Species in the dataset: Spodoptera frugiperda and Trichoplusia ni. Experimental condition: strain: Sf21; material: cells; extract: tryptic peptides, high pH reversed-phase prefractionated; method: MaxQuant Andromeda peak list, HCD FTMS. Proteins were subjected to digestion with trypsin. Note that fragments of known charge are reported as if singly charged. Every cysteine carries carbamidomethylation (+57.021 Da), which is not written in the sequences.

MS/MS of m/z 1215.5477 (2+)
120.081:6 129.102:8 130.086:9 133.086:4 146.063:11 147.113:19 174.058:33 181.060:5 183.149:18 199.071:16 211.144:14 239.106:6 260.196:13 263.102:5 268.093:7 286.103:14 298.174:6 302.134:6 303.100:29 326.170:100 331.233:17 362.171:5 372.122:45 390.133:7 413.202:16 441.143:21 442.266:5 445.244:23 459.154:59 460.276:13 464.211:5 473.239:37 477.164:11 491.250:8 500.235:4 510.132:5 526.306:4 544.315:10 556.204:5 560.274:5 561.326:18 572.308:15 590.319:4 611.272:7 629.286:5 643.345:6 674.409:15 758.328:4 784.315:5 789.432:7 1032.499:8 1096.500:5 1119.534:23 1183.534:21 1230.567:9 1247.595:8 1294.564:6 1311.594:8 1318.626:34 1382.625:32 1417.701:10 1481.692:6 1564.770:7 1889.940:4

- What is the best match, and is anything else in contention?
  [+42.0106]-MESSPLDFVAQSCM[+15.9949]DLTEAIK - 0.99

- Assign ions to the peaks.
  326.17 -> internal-PLD; 459.15 -> b4-18; 372.12 -> b3-18; 473.24 -> internal-PLDF; 1318.63 -> y12-64; 174.06 -> b1; 1382.63 -> y12; 303.10 -> b2; 1119.53 -> y10-64; 1183.53 -> y10; 147.11 -> y1; 183.15 -> internal-PL-28; 561.33 -> y5; 331.23 -> y3; 413.20 -> internal-SPLD; 572.31 -> internal-PLDFV; 674.41 -> y6; 211.14 -> internal-PL; 260.20 -> y2; 460.28 -> y4; 146.06 -> a1; 477.16 -> b4; 1417.70 -> y13-64; 130.09 -> y1-17; 1032.50 -> y9-64; 129.10 -> y1-18; 1247.60 -> y11-64; 1311.59 -> y11; 789.43 -> y7; 390.13 -> b3; 1564.77 -> y14-64; 1294.56 -> y11-17; 302.13 -> internal-TEA; 1481.69 -> y13; 120.08 -> imm(F); 298.17 -> internal-SPL; 643.35 -> internal-PLDFVA; 362.17 -> internal-DFV; 263.10 -> internal-DF; 556.20 -> b5-18; 1096.50 -> y9; 510.13 -> internal-SCM[+15.9949]D; 442.27 -> y4-18; 784.32 -> b7-18; 1889.94 -> y17-64

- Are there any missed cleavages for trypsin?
  No missed sites.

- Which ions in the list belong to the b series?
  b1, b2, b3 and b4.

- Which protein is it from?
  SFRICE_000637 (SFRICE_000637, A0A2H1WI66, Spodoptera frugiperda), residues 1 to 21.